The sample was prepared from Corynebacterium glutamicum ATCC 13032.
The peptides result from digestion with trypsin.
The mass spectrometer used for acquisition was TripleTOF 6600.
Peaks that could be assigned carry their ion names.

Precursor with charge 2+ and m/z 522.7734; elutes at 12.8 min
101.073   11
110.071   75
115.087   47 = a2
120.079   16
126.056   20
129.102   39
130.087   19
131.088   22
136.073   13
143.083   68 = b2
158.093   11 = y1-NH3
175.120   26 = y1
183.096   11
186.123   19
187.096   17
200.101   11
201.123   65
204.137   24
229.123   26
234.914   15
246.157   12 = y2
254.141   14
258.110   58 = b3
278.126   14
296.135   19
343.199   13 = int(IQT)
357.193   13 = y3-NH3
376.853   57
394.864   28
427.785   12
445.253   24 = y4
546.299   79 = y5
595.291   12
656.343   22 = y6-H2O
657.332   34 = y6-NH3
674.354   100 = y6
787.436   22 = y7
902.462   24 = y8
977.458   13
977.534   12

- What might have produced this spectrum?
  #1 AADIQTAQAR, probability 0.99